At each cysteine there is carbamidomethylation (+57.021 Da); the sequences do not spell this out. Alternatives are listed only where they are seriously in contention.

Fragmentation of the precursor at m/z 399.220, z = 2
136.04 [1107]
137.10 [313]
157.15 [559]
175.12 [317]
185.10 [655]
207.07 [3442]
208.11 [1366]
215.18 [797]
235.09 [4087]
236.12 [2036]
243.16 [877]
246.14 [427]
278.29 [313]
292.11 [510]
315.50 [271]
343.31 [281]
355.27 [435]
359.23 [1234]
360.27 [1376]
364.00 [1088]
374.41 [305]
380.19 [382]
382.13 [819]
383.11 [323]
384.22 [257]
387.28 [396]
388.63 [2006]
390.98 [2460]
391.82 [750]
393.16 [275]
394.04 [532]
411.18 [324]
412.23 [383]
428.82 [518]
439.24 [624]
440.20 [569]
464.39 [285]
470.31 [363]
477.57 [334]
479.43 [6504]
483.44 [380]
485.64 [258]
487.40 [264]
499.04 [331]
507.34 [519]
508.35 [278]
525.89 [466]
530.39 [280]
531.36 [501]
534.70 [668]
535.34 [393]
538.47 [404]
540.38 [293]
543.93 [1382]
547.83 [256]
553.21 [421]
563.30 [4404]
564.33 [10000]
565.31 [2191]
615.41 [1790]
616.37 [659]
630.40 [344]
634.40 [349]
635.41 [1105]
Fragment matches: {"175.12": "y1+ +R", "246.14": "y2+ +A", "359.23": "y3+ +I", "563.30": "y5+ +GF", "634.40": "y6+ +A", "235.09": "b2+ +YA", "292.11": "b3+ +G", "439.24": "b4+ +F", "207.07": "a2+"}
Candidate: YAGFIAR, secure
Modifications: none
Formula: C38H56N10O9
Monoisotopic mass: 796.4232 Da
Explained intensity: 23%
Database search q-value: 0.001
From protein: tRNA uridine 5-carboxymethylaminomethyl modification enzyme C-terminal subdomain domain-containing protein (CHLRE_10g428678v5, A0A2K3D9P2)
Protein positions: 636-642
Taxon: Chlamydomonas reinhardtii
Precursor neutral mass: 796.425 Da

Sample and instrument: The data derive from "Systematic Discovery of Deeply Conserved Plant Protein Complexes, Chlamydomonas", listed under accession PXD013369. The analysed material came from Chlamydomonas reinhardtii. Recorded for this sample: run type: fraction series; strain: UTEX 2337 (cell wall-less); material: whole cells; extract: nuclear extract (CelLytic PN kit); method: size exclusion fractionation (BioSep-SEC-s4000), Orbitrap Fusion; fraction: 27. Proteins were cut into peptides with trypsin. MS2 resolution: low (0.5 m/z tolerance).